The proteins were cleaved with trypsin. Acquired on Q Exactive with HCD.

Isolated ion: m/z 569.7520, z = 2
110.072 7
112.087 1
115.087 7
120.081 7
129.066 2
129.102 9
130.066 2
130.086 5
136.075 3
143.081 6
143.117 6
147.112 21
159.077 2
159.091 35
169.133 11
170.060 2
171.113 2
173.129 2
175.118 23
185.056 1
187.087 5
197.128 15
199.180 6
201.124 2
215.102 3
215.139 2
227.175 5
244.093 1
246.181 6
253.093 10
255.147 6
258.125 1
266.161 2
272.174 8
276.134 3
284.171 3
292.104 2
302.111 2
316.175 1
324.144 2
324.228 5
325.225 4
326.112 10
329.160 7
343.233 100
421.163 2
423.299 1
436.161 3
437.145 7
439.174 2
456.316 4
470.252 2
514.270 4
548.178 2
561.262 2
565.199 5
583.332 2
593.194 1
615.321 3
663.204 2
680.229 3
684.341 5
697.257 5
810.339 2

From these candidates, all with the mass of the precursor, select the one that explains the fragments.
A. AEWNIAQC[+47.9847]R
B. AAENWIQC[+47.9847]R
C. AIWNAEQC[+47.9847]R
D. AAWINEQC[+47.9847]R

D. Matched fragment ions of the b and y series: 2 for A, 3 for B, 2 for C and 6 for D.

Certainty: highly likely, 90%
Identified fragments: {"112.087": "Imm-R-NH3", "115.087": "a2", "143.081": "b2", "159.091": "Imm-W", "175.118": "y1", "326.112": "y2", "329.160": "b3", "436.161": "y3-H2O", "437.145": "y3-NH3", "565.199": "y4-H2O", "680.229": "y5-NH3", "697.257": "y5", "810.339": "y6"}